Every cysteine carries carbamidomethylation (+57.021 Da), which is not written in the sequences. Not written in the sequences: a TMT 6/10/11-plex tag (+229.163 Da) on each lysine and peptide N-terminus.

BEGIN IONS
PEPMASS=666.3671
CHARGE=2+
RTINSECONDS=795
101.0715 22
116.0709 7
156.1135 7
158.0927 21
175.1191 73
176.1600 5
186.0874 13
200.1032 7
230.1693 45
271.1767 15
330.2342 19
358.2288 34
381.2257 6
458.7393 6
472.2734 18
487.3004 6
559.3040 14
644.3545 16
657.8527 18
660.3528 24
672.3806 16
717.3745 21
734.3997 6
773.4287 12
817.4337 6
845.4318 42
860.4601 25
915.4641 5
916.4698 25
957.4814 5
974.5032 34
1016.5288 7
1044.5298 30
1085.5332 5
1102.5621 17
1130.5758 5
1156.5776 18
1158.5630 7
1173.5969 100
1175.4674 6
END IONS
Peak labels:
175.1191	y1
487.3004	y4
672.3806	y6
773.4287	y7
860.4601	y8
974.5032	y9
358.2288	b1
472.2734	b2
559.3040	b3
660.3528	b4
717.3745	b5
845.4318	b6
916.4698	b7
1044.5298	b8
158.0927	y1-NH3
271.1767	y2-NH3
957.4814	y9-NH3
330.2342	a1
817.4337	a6
1016.5288	a8
657.8527	parent-NH3++
186.0874	GQ internal
200.1032	QA internal
101.0715	immonium Q
230.1693	tag ion
Peptide matches:
1) QNSTGQAQIR [99%]
Modified residues: only the fixed ones
Chemical formula: C51[13C]4H95N18[15N]O19
Calculated monoisotopic mass: 1330.7156 Da
Precursor error: +3.0 ppm
Intensity explained: 72%
Bond coverage: 9 of 9
Protein match: Ras GTPase-activating protein nGAP (RASAL2, Q9UJF2)
Location: 862-871
Stretches of unproven order: none

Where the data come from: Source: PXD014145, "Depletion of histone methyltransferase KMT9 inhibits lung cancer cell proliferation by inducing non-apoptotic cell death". Organism(s): Homo sapiens. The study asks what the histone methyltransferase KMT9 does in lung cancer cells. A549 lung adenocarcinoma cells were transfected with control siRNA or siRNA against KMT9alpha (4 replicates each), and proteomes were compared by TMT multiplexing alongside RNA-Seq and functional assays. Cells lysed in RapiGest/HEPES, reduced (DTT), alkylated (iodoacetamide), two-step trypsin digestion, iST desalting, TMT-10plex labelling, high-pH reversed-phase fractionation; nanoLC C18 on Q Exactive Plus, DDA top-10. Proteins were cut into peptides with trypsin. The fragmentation method was HCD.